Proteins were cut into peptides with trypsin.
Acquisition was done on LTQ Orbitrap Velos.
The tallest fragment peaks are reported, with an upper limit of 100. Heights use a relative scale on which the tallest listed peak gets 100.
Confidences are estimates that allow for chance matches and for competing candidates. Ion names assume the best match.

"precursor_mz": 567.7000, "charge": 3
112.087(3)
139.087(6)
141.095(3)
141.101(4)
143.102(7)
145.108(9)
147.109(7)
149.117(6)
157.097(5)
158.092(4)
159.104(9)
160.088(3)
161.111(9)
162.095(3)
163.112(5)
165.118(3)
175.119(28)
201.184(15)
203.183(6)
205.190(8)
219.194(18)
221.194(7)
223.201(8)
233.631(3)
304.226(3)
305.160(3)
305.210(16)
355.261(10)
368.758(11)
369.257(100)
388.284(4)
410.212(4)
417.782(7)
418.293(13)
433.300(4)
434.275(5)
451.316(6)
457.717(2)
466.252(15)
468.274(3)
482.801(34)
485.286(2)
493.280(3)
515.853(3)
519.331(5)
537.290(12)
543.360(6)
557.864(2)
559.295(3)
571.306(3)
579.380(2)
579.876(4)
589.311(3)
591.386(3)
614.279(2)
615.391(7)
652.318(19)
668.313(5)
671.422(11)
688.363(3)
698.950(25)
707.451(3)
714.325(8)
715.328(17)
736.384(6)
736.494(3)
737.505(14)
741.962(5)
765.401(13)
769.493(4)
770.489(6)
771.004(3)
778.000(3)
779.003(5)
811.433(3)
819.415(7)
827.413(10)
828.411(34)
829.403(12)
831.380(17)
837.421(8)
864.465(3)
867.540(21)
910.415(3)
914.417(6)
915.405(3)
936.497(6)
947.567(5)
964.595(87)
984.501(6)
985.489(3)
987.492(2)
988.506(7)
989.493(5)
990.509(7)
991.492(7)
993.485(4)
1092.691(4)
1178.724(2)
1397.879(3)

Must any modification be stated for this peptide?
Yes, namely an iTRAQ 8-plex tag on the N-terminus and an iTRAQ 8-plex tag on K1.

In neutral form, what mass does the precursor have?
1700.078 Da, obtained as 3 × (m/z − 1.00728).

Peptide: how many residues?
Residues: 10.

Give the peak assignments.
175.119 = y1, 543.360 = y5, 671.422 = y6, 770.489 = y7, 867.540 = y8, 434.275 = y8^2+, 964.595 = y9, 482.801 = y9^2+, 737.505 = b1, 369.257 = b1^2+, 417.782 = b2^2+, 515.853 = b4^2+, 579.876 = b5^2+, 615.391 = b6^2+, 707.451 = b8^2+, 158.092 = y1-NH3, 947.567 = y9-NH3, 698.950 = b8-NH3^2+, 493.280 = internal PPVQA, 112.087 = immonium R-NH3, 305.210 = whole tag

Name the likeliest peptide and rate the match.
(itraq8)-K(itraq8)PPVQAIALR, probability 0.99

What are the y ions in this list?
y1, y5, y6, y7, y8 and y9.

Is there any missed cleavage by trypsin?
Zero.

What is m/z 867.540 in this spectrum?
m/z 867.540 corresponds to y8, i.e. the last 8 residues (PVQAIALR), charge 1+.